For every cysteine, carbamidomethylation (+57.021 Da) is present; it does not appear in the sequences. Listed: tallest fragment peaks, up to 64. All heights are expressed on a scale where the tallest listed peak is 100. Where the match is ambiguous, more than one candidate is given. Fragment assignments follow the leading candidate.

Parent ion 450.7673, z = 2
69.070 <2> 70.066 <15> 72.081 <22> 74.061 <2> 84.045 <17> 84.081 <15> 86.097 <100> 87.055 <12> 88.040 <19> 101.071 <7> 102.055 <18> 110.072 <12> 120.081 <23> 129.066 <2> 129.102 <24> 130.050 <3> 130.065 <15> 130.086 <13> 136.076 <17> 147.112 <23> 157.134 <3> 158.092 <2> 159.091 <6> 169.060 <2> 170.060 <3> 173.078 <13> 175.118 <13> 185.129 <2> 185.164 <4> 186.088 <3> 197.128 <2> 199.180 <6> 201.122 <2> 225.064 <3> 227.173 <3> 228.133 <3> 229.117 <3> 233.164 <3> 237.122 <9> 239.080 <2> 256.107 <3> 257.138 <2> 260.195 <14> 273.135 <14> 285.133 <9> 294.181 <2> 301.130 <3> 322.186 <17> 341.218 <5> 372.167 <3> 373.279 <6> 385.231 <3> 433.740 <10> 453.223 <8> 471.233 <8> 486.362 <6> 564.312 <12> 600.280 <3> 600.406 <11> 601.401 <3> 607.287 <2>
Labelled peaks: 147.11 is y1, 260.20 is y2, 373.28 is y3, 486.36 is y4, 600.41 is y5, 301.13 is b2, 129.10 is y1-H2O, 130.09 is y1-NH3, 385.23 is y6-NH3^2, 87.06 is a1, 273.14 is a2, 341.22 is int. NLI, 84.08 is immonium K-NH3, 86.10 is immonium L/I, 159.09 is immonium W
Proposed sequence: NWNLIIK (almost certain)
PTMs: none
Precursor mass error: -3.2 ppm
Source protein: Aminopeptidase N (A0A7M7QJD4)
Protein positions: 1523-1529
Species: Nasonia vitripennis
Neutral mass: 899.520 Da
Order not shown by the fragments: N1-W2

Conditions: The specimen is from Nasonia vitripennis. Cleavage enzyme: trypsin. The mass spectrometer was Q Exactive HF.